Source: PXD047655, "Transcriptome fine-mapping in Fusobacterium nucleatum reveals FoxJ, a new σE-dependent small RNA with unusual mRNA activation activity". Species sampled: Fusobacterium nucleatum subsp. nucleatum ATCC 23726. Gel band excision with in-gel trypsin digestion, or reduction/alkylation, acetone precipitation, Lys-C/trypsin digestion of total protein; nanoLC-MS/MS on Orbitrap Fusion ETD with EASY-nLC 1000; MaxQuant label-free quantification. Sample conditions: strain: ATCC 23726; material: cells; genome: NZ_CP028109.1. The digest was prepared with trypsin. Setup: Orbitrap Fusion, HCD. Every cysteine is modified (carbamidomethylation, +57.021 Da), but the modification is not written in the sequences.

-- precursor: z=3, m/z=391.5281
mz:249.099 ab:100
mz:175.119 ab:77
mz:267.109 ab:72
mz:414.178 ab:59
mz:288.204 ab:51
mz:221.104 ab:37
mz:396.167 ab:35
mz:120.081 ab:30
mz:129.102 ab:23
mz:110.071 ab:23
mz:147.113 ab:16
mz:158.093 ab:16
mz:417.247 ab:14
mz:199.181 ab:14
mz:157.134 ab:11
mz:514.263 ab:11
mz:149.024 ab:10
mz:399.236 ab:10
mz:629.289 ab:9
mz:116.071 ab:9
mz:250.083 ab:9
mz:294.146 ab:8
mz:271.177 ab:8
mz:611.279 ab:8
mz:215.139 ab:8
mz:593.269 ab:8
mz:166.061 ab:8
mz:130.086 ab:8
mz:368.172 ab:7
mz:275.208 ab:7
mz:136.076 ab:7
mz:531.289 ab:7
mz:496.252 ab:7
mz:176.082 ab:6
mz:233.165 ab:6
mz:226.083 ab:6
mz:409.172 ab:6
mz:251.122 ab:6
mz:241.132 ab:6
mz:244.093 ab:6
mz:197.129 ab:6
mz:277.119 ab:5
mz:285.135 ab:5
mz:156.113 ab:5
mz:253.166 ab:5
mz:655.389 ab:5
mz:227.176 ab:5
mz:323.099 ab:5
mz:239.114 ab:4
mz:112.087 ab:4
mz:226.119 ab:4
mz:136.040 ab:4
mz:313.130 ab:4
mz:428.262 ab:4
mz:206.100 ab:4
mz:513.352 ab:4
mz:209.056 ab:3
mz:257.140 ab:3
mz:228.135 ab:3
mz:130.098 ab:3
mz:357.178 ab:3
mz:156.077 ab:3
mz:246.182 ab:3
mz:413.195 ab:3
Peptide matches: {"EHFLDNELR": "99%"}
PTMs: none
Elemental formula: C51H77N15O17
Calculated mass: 1171.5622 Da
Mass error: +0.2 ppm
Explained intensity: 64%
Backbone bonds with an ion: 6 of 8
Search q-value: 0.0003
Species: Fusobacterium nucleatum
Measured neutral mass: 1171.562 Da
Annotated peaks:
imm. H	110.071
imm. R-NH3	112.087
imm. F	120.081
y(1)-NH3	158.093
y(1)	175.119
internal-NE-H2O	226.083
a(2)	239.114
internal-NE	244.093
b(2)-H2O	249.099
y(4)-H2O(2+)	257.140
b(2)	267.109
y(2)-NH3	271.177
internal-HF	285.135
y(2)	288.204
internal-NEL	357.178
b(3)-H2O	396.167
y(3)-H2O	399.236
b(3)	414.178
y(3)	417.247
y(4)-NH3	514.263
y(4)	531.289
y(5)-NH3	629.289